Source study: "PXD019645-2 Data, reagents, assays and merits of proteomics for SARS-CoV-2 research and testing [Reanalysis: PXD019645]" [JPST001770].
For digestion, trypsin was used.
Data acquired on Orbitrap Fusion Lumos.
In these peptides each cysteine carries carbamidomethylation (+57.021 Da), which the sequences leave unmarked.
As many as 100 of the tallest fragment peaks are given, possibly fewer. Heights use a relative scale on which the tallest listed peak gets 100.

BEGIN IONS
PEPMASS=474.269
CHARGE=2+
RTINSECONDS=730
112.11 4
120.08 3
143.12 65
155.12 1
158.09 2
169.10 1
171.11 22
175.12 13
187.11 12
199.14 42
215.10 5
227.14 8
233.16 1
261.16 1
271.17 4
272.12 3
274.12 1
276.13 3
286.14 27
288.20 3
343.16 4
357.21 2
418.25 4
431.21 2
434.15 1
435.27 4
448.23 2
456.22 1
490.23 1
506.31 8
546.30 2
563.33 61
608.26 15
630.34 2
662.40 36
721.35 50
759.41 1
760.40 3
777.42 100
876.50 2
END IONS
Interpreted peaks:
mz,ion
120.08,immonium F
143.12,a2+
158.09,y1-NH3+
171.11,b2+
175.12,y1+
187.11,internal-VD-CO
215.10,internal-VD
233.16,internal-FL-CO
261.16,internal-FL
271.17,y2-NH3+
272.12,internal-DVG
276.13,internal-GAF
286.14,b3+
288.20,y2+
343.16,internal-DVGA
418.25,y3-NH3+
435.27,y3+
506.31,y4+
546.30,y5-NH3+
563.33,y5+
662.40,y6+
759.41,y7-H2O+
760.40,y7-NH3+
777.42,y7+
876.50,y8+
Best hit: AVDVGAFLR
P(correct): 99%
Elemental formula: C43H70N12O12; Theoretical neutral mass: 946.5236 Da; Backbone bonds with an ion: 8 of 8; Measured neutral mass: 946.523 Da